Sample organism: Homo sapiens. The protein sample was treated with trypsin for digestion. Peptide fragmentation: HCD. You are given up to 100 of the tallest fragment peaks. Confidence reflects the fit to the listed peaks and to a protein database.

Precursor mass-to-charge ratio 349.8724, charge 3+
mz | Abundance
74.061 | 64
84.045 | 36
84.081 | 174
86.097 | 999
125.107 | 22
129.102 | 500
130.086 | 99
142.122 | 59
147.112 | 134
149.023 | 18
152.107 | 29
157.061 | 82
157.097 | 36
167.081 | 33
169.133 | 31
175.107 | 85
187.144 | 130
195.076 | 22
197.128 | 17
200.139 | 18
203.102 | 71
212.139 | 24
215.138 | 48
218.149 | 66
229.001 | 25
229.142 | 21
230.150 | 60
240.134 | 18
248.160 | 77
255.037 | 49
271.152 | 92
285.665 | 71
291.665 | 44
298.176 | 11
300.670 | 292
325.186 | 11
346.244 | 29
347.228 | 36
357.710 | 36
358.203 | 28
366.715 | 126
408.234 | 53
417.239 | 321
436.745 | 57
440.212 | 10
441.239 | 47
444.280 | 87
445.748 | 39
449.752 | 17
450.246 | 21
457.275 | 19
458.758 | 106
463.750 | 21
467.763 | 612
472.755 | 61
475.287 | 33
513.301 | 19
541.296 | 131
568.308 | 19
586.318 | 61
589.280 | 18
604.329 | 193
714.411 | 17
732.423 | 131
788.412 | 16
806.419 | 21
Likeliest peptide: LTTKEEKAK
Estimated confidence: 99%
Modifications: none; Formula: C45H82N12O16; Calculated mass: 1046.5972 Da; Mass error: -1.7 ppm; Intensity explained: 74%; Bond coverage: 8 of 8; Protein match: E3 ubiquitin-protein ligase RBBP6 (RBBP6, Q7Z6E9); Location: 1123-1131; Organism: Homo sapiens; Measured neutral mass: 1046.595 Da
Fragment assignments:
ion	m/z
y1	147.112
y1++	74.061
y2	218.149
y3	346.244
y4	475.287
y5	604.329
y6	732.423
y6++	366.715
y7++	417.239
y8++	467.763
b2	215.138
b4	444.280
y1-H2O	129.102
y1-NH3	130.086
y2-H2O	200.139
y4-H2O	457.275
y4-H2O++	229.142
y5-H2O	586.318
y6-H2O	714.411
y6-H2O++	357.710
y6-NH3++	358.203
y7-H2O++	408.234
y8-H2O++	458.758
b2-H2O	197.128
b3-H2O	298.176
a2	187.144
int(TT-CO)	175.107
int(TT)	203.102
int(TK-H2O)	212.139
int(TK)	230.150
imm E-H2O	84.045
imm K-NH3	84.081
imm L/I	86.097